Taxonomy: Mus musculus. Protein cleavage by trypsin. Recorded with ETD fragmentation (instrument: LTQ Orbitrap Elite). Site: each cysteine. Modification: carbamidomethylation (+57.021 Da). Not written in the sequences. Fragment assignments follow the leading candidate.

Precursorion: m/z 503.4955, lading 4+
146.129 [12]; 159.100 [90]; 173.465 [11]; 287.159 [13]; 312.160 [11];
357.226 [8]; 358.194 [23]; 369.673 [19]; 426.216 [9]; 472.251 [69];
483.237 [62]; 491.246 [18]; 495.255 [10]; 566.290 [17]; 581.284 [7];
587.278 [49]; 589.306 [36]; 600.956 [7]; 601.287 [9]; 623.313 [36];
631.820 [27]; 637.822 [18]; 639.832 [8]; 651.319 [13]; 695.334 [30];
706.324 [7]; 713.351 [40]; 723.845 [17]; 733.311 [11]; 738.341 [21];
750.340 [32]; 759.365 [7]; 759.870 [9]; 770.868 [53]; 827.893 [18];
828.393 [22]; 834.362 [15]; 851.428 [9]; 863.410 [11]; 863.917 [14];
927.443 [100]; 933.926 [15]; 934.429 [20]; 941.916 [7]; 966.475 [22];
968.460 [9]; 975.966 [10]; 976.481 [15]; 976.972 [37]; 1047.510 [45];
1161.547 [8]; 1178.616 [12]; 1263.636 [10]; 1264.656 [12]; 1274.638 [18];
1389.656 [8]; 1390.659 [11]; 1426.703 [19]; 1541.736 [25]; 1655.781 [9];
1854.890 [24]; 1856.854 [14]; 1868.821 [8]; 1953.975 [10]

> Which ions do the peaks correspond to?
z1 (159.100) | z2 (287.159) | z3 (358.194) | z4 (495.255) | z5 (566.290) | z6 (623.313) | z6(2+) (312.160) | z7 (738.341) | z7(2+) (369.673) | z8 (851.428) | z8(2+) (426.216) | z9(2+) (483.237) | z12(2+) (631.820) | z13(2+) (713.351) | z14(2+) (770.868) | z17(2+) (933.926) | c1 (146.129) | c3 (357.226) | c4 (472.251) | c5 (587.278) | c6 (750.340) | c9 (1047.510) | c10 (1161.547) | c10(2+) (581.284) | c11 (1274.638) | c11(2+) (637.822) | c12 (1389.656) | c12(2+) (695.334) | c13(2+) (723.845) | c14(2+) (759.365) | c15(2+) (827.893) | c16(2+) (863.410) | c17(2+) (927.443) | z9+H (966.475) | z12+H (1263.636) | z13+H (1426.703) | z14+H (1541.736) | c14(2+) M+1 (759.870) | c15(2+) M+1 (828.393) | c16(2+) M+1 (863.917) | z17(2+) M+1 (934.429) | c12 M+1 (1390.659)

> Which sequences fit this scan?
- KNPDDYTPVNIDGAHAQR (99%)

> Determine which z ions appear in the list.
z1, z2, z3, z4, z5, z6, z7, z8, z9, z12, z13, z14 and z17.